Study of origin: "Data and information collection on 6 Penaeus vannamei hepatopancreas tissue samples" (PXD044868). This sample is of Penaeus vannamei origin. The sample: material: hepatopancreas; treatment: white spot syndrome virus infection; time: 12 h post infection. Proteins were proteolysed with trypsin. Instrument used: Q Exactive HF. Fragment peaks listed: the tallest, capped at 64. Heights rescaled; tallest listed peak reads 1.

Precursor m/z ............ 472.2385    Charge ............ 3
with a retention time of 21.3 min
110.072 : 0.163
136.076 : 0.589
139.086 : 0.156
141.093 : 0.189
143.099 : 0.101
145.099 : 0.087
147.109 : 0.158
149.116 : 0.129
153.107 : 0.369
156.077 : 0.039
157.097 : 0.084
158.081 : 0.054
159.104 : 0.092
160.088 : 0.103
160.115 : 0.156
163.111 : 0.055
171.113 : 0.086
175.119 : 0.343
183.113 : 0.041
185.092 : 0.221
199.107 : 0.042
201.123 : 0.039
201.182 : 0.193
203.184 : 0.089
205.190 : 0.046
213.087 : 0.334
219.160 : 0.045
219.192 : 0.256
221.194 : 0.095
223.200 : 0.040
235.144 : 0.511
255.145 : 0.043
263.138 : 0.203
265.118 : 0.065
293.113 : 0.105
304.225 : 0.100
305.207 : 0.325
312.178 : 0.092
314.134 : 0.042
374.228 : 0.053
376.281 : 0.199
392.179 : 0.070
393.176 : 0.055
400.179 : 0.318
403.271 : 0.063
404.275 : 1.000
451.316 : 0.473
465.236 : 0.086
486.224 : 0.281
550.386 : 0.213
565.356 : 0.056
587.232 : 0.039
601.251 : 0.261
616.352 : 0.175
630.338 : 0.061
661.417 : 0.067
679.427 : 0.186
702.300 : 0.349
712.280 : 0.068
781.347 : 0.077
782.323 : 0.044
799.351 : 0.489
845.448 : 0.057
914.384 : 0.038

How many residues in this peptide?
Its length is 9 residues.

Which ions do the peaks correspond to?
175.119	y1
312.178	y2
486.224	y3
601.251	y4
702.300	y5
799.351	y6
400.179	y6(2+)
914.384	y7
781.347	y6-H2O
782.323	y6-NH3
376.281	a1
314.134	int DPT
110.072	H immonium

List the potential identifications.
[iTRAQ8plex]-VPDPTDC[Propionamide]HR
How sure: 90%

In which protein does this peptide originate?
Obstructor F2 (A0A6S4IPB2), residues 172 to 180 (shared; other genes: 3).

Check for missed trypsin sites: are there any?
No, none.